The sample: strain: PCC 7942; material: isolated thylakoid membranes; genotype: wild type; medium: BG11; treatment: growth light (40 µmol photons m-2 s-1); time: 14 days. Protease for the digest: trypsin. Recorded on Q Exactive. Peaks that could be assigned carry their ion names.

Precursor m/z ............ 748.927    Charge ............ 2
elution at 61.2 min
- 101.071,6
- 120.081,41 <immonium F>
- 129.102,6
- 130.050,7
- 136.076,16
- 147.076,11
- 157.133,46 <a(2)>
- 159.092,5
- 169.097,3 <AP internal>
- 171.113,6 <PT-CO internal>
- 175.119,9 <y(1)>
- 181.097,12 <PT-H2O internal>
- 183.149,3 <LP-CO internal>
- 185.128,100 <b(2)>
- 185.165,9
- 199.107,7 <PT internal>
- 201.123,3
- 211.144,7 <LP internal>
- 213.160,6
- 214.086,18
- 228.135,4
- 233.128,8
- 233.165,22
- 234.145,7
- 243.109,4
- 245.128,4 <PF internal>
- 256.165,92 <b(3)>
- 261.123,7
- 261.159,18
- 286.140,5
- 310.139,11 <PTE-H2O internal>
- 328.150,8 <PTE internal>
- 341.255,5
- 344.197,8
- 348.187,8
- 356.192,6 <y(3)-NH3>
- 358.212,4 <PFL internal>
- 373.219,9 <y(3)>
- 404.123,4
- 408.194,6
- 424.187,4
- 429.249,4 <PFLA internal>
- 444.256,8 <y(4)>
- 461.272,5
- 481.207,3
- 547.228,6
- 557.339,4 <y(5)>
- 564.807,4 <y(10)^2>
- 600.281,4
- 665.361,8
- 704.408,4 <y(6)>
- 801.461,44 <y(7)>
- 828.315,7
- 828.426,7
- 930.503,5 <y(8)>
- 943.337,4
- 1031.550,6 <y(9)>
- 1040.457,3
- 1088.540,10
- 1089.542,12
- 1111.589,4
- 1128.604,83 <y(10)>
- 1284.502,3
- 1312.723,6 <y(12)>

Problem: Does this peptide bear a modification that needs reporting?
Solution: Negative.

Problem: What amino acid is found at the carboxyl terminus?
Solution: Residue: arginine (R).

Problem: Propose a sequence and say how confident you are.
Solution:
#1 AIALPTEPFLAPTR (confident, 99%)
Likely co-fragmented peptide: IFM[Oxidation]PYYGFLNSK, charge 2, m/z 748.37; its peaks: y(2) 234.145, b(2) 261.159, y(3) 348.187, b(3) 408.194, y(4) 461.272, y(6) 665.361, y(7) 828.426, y(9) 1088.540